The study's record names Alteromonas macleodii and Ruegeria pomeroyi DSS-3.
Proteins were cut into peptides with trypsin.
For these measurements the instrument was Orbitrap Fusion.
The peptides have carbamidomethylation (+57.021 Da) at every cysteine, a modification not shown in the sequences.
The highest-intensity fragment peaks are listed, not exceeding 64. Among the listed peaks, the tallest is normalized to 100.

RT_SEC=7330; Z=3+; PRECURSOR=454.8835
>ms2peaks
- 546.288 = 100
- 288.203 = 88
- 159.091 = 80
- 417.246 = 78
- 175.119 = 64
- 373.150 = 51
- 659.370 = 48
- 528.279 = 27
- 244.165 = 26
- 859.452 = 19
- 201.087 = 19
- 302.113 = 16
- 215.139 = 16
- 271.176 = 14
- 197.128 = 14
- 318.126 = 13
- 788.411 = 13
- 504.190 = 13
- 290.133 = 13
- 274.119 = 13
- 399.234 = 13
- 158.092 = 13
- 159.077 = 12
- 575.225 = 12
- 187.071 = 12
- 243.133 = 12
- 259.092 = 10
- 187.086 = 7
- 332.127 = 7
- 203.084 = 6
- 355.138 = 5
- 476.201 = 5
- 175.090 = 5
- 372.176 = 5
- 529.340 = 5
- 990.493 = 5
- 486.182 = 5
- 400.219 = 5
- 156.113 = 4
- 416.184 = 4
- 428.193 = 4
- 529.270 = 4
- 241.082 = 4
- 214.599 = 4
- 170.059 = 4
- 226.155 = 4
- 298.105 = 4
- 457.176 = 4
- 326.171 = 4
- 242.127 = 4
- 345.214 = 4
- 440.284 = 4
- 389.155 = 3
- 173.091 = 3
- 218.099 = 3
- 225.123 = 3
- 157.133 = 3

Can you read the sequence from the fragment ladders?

For the precursor at m/z 454.8835 in charge state 3+, the neutral mass is 1361.629 Da.

y ions: C-terminus first, starting mass water plus a proton (19.018):
y1 175.119: +156.101 = R
y2 288.203: +113.084 = L/I
y3 417.246: +129.043 = E
y4 546.288: +129.042 = E
y5 659.370: +113.082 = L/I
y6 788.411: +129.041 = E
y7 859.452: +71.041 = A
y8 990.493: +131.041 = M
Subtracting the last y ion from MH+: 372.14 = a mass that would fit W + W

b ions in order from the N-terminus, measured from a proton (1.007):
b? 187.071: +186.064 = a gap, perhaps W, or A + D, or E + G
b? 373.150: +186.079 = W
b? 504.190: +131.040 = M
b? 575.225: +71.035 = A

From these steps alone: <gap 186.064>WMAELEELR. Each L may be isoleucine.

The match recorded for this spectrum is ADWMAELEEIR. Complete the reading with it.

AD accounts for the 186.064 gap (calc. 186.064).
Whole peptide: calculated 1361.629 Da, measured 1361.629.

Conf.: 99%
Peak annotations:
158.092	y1-NH3
159.077	a2
159.091	Imm-W
173.091	AE-CO internal
175.090	MA-CO internal
175.119	y1
187.071	b2
201.087	AE internal
203.084	MA internal
215.139	EL-CO internal
225.123	EL-H2O internal
241.082	EE-H2O internal
243.133	EL internal
259.092	EE internal
271.176	y2-NH3
274.119	DW-CO internal
288.203	y2
290.133	WM-CO internal
302.113	DW internal
318.126	WM internal
332.127	MAE internal
355.138	b3-H2O
372.176	ELE internal
373.150	b3
399.234	y3-H2O
400.219	y3-NH3
417.246	y3
486.182	b4-H2O
504.190	b4
528.279	y4-H2O
546.288	y4
575.225	b5
659.370	y5
788.411	y6
859.452	y7
990.493	y8